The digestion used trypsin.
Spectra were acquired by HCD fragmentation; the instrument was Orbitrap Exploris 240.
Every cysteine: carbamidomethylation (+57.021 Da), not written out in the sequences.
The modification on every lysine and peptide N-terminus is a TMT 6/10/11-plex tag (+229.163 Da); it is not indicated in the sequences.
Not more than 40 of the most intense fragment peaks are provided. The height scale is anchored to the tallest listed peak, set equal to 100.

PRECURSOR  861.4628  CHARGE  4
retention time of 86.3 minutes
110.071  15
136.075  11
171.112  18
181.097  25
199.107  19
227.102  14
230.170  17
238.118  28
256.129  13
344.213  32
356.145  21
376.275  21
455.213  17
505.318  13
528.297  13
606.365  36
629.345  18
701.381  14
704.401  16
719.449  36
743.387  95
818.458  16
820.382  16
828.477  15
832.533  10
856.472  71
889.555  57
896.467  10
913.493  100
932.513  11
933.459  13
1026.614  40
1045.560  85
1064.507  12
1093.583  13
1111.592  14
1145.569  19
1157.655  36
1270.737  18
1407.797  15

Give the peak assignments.
immonium H (110.071), LG internal (171.112), PT-H2O internal (181.097), PT internal (199.107), EP internal (227.102), whole tag (230.170), GPT-H2O internal (238.118), GPT internal (256.129), b1 (344.213), EPE internal (356.145), y1 (376.275), PEEV internal (455.213), y2 (505.318), b3 (528.297), y3 (606.365), b4 (629.345), y10 2+ (704.401), y4 (719.449), b5 (743.387), y12 2+ (818.458), a6 (828.477), y5 (832.533), b6 (856.472), y6 (889.555), b7-NH3 (896.467), b7 (913.493), y14 2+ (932.513), y7 (1026.614), y16 2+ (1045.560), b9-H2O (1093.583), b9 (1111.592), y8 (1157.655), y9 (1270.737), y10 (1407.797)

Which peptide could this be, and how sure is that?
  NPSTNLGPTLEPEEVVEHLMHGILTEK 99%

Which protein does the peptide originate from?
Estradiol 17-beta-dehydrogenase 11 (Hsd17b11, Q9EQ06), residues 228 to 254.